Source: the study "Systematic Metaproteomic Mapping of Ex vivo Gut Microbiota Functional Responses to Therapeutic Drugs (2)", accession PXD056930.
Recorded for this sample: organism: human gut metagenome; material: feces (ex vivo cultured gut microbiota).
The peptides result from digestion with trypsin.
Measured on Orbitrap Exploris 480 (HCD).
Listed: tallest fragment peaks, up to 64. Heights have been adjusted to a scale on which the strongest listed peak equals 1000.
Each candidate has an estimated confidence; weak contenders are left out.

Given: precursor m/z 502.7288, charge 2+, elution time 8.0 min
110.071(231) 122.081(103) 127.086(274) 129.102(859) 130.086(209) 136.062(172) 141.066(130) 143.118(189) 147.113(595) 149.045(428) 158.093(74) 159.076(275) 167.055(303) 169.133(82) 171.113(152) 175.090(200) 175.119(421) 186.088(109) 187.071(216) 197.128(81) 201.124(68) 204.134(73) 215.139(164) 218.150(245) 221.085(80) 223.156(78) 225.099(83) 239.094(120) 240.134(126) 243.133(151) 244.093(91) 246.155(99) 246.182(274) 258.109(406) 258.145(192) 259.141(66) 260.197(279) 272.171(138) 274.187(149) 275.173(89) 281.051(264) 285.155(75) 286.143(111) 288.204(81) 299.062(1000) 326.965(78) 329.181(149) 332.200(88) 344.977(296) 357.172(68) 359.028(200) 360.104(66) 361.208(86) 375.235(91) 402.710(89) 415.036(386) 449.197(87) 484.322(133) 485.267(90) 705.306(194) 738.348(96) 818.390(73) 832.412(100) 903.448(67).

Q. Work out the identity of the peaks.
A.
129.102 y1-H2O
130.086 y1-NH3
147.113 y1
159.076 a2
187.071 b2
258.145 y2-NH3
275.173 y2
329.181 y3-NH3
705.306 y6
818.390 y7

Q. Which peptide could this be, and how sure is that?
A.
* GEIDEDAQK, confident

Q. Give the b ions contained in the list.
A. b2.